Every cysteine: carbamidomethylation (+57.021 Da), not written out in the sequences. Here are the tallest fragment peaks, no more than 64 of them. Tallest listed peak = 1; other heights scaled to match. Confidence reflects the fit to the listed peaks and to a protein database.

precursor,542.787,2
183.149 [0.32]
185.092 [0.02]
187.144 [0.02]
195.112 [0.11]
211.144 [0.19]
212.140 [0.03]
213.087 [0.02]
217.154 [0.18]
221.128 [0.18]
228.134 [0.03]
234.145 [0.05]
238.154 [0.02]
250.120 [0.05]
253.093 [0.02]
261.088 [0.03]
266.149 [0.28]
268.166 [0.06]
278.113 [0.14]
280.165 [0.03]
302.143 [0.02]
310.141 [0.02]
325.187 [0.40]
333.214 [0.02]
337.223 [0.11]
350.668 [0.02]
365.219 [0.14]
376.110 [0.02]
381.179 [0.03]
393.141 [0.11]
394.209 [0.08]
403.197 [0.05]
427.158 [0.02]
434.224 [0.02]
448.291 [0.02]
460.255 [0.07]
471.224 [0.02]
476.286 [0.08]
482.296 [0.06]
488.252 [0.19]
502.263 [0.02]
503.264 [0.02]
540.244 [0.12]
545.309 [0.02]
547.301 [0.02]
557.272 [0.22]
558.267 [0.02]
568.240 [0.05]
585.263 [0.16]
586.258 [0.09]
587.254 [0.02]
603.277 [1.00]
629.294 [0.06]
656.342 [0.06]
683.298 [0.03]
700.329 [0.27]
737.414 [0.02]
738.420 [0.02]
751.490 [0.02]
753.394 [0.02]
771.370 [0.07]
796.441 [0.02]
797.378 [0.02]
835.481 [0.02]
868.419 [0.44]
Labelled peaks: 217.154: y2; 482.296: y5; 211.144: b2; 325.187: b3; 488.252: b4; 603.277: b5; 700.329: b6; 797.378: b7; 868.419: b8; 471.224: b4-NH3; 585.263: b5-H2O; 683.298: b6-NH3; 183.149: a2; 460.255: a4; 185.092: int(DP-CO); 195.112: int(PP); 213.087: int(DP); 228.134: int(IN); 250.120: int(NY-CO); 266.149: int(PPA); 268.166: int(PAV); 278.113: int(NY); 310.141: int(DPP); 365.219: int(PPAV); 381.179: int(DPPA); 393.141: int(NYD)
Candidate sequences:
- PINYDPPAVV 0.99
Modifications: none | Monoisotopic mass: 1083.5601 Da | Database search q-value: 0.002 | Stretches of unproven order: P1-I2

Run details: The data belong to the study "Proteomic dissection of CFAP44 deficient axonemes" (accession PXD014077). The sample was taken from Leishmania mexicana MHOM/GT/2001/U1103. The study asks how loss of the axonemal protein CFAP44 changes the protein composition of the Leishmania mexicana flagellar axoneme. Flagellar skeletons were purified from CFAP44 knockout promastigotes and the parental Cas9 T7 line and compared by label-free quantitative proteomics. Conditions of this sample: strain: MHOM/GT/2001/U1103 Cas9 T7; material: flagellar skeletons (axonemes) of promastigotes; genotype: parental (Cas9 T7); extract: detergent- and salt-insoluble flagellar skeleton fraction. The sample was digested using trypsin. Instrument: Q Exactive (fragmentation by HCD).